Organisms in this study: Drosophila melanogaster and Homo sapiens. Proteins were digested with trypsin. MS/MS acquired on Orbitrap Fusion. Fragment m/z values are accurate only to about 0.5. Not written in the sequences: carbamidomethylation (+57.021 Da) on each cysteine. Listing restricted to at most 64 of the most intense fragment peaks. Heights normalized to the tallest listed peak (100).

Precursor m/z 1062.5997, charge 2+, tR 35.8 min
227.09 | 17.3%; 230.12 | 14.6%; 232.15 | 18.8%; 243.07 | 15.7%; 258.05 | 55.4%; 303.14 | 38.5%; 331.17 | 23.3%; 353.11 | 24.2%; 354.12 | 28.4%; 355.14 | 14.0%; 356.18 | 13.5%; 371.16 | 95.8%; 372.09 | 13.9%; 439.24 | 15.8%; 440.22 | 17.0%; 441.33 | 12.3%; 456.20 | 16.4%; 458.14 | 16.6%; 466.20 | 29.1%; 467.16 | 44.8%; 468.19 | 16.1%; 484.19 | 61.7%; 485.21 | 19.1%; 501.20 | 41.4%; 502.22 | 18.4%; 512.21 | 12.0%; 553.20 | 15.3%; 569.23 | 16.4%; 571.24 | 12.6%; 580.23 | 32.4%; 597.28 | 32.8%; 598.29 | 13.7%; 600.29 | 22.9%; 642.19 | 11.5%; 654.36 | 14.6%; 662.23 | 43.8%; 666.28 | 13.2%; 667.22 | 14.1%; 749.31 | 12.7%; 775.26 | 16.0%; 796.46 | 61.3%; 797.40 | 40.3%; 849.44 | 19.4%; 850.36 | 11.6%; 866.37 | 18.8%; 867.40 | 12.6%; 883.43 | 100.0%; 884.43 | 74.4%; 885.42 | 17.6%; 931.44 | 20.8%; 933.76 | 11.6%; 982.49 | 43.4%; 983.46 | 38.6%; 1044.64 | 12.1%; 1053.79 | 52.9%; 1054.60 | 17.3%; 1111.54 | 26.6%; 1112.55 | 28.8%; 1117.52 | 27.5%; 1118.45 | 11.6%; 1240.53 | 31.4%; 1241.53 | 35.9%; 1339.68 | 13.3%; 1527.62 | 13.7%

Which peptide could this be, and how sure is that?
QELLLSTVEEVSPVVGIVGR, high, 99%

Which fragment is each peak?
[(230.12, "a2"), (232.15, "y2"), (258.05, "b2"), (331.17, "y3"), (353.11, "b3-H2O"), (354.12, "b3-NH3"), (371.16, "b3"), (372.09, "b3 isotope"), (456.20, "a4"), (466.20, "b4-H2O"), (467.16, "b4-NH3"), (468.19, "b4-NH3 isotope"), (484.19, "b4"), (485.21, "b4 isotope"), (501.20, "y5"), (502.22, "y5 isotope"), (569.23, "a5"), (580.23, "b5-NH3"), (597.28, "b5"), (598.29, "b5 isotope"), (600.29, "y6"), (666.28, "b6-H2O"), (667.22, "b6-NH3"), (796.46, "y8"), (797.40, "y8 isotope"), (866.37, "b8-H2O"), (883.43, "y9"), (982.49, "y10"), (1053.79, "precursor-H2O^2"), (1111.54, "y11"), (1240.53, "y12"), (1241.53, "b11"), (1339.68, "y13"), (1527.62, "y15")]